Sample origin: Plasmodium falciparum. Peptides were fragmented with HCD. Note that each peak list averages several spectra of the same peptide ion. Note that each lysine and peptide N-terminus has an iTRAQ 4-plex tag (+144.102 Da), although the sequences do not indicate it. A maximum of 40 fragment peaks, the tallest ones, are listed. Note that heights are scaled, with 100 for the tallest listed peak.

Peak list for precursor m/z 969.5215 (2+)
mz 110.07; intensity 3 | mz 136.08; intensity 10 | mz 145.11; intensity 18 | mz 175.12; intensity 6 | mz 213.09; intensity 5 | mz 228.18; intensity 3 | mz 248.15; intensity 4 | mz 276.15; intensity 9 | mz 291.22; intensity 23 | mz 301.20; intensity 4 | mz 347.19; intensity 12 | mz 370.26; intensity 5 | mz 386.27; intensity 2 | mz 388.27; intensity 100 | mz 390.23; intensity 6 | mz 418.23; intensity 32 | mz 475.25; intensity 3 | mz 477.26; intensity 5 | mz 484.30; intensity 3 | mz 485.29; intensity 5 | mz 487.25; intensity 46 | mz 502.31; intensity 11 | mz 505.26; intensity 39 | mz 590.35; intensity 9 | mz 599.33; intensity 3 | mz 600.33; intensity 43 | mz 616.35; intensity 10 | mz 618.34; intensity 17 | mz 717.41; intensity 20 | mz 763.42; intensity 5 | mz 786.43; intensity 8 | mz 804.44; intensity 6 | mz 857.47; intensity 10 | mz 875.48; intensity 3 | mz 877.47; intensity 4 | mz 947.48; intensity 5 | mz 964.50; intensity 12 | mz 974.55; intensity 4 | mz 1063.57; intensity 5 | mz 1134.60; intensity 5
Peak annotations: 291.22 y1 +K, 388.27 y2 +P, 502.31 y3 +N, 616.35 y4 +N, 763.42 y5 +F, 877.47 y6 +N, 964.50 y7 +S, 1063.57 y8 +V, 1134.60 y9 +A, 276.15 b1 +M, 347.19 b2 +A, 418.23 b3 +A, 505.26 b4 +S, 618.34 b5 +I, 717.41 b6 +V, 804.44 b7 +S, 875.48 b8 +A, 974.55 b9 +V, 370.26 y2-H2O, 484.30 y3-H2O, 485.29 y3-NH3, 599.33 y4-NH3, 947.48 y7-NH3, 487.25 b4-H2O, 600.33 b5-H2O, 786.43 b7-H2O, 857.47 b8-H2O, 248.15 a1, 390.23 a3, 477.26 a4, 590.35 a5, 145.11 whole tag
ID: MAASIVSAVSNFNNPK
Conf.: 99%
Modifications: only the fixed ones; Molecular formula: C79[13C]6H140N22[15N]2O25S; Explained intensity: 93%; Bonds covered: 15 of 15; Protein: Pyridoxal 5'-phosphate synthase subunit Pdx1 (pdx1, C6KT50); Residues whose order the peaks leave open: none